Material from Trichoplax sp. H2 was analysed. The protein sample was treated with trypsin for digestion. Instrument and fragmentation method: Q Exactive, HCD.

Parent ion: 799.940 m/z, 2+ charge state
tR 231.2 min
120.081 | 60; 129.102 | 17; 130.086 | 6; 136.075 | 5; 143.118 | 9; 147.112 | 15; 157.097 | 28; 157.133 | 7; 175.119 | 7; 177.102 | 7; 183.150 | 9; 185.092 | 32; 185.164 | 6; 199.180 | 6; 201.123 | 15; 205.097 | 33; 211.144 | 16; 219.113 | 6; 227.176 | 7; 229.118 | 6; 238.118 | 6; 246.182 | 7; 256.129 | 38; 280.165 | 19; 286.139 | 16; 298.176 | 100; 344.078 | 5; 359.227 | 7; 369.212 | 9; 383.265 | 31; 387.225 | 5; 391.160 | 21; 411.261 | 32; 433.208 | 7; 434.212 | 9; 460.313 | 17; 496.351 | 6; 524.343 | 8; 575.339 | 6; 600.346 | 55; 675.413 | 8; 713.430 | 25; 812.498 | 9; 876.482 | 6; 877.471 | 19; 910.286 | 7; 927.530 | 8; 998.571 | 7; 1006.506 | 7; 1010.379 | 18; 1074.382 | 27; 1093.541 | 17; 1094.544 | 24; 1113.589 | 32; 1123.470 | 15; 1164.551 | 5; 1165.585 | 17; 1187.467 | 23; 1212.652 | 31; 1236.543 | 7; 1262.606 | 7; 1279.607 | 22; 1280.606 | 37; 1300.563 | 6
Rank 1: VSSIVDADVLPVTQR
Certainty: 99%
Monoisotopic mass: 1597.8675 Da
Intensity explained: 23%
Backbone bonds with an ion: 8 of 14
Protein match: Uncharacterized protein (TRIADDRAFT_14573, B3RJG6)
Protein positions: 108-122
Order taken from the database: V1-I4, P11-Q14
Labelled peaks:
120.081 | 60 "unknown"; 129.102 | 17 "unknown"; 130.086 | 6 "unknown"; 136.075 | 5 "unknown"; 143.118 | 9 "unknown"; 147.112 | 15 "unknown"; 157.097 | 28 "unknown"; 157.133 | 7 "unknown"; 175.119 | 7 "y1"; 177.102 | 7 "unknown"; 183.150 | 9 "unknown"; 185.092 | 32 "unknown"; 185.164 | 6 "unknown"; 199.180 | 6 "unknown"; 201.123 | 15 "unknown"; 205.097 | 33 "unknown"; 211.144 | 16 "unknown"; 219.113 | 6 "unknown"; 227.176 | 7 "unknown"; 229.118 | 6 "unknown"; 238.118 | 6 "unknown"; 246.182 | 7 "unknown"; 256.129 | 38 "b3-H2O"; 280.165 | 19 "unknown"; 286.139 | 16 "int VDA"; 298.176 | 100 "unknown"; 344.078 | 5 "unknown"; 359.227 | 7 "a4"; 369.212 | 9 "b4-H2O"; 383.265 | 31 "unknown"; 387.225 | 5 "b4"; 391.160 | 21 "unknown"; 411.261 | 32 "unknown"; 433.208 | 7 "unknown"; 434.212 | 9 "unknown"; 460.313 | 17 "unknown"; 496.351 | 6 "unknown"; 524.343 | 8 "unknown"; 575.339 | 6 "unknown"; 600.346 | 55 "y5"; 675.413 | 8 "unknown"; 713.430 | 25 "y6"; 812.498 | 9 "y7"; 876.482 | 6 "unknown"; 877.471 | 19 "unknown"; 910.286 | 7 "unknown"; 927.530 | 8 "y8"; 998.571 | 7 "y9"; 1006.506 | 7 "unknown"; 1010.379 | 18 "unknown"; 1074.382 | 27 "unknown"; 1093.541 | 17 "unknown"; 1094.544 | 24 "unknown"; 1113.589 | 32 "y10"; 1123.470 | 15 "unknown"; 1164.551 | 5 "unknown"; 1165.585 | 17 "unknown"; 1187.467 | 23 "unknown"; 1212.652 | 31 "y11"; 1236.543 | 7 "unknown"; 1262.606 | 7 "unknown"; 1279.607 | 22 "unknown"; 1280.606 | 37 "unknown"; 1300.563 | 6 "unknown"
Another precursor seems to contribute: SPLIIFQDC[Carbamidomethyl]DM[Oxidation]DK [z=2] - y1 147.112, b2 185.092, b3 298.176, b4 411.261, b5 524.343, y8 1074.382, y9 1187.467, y10 1300.563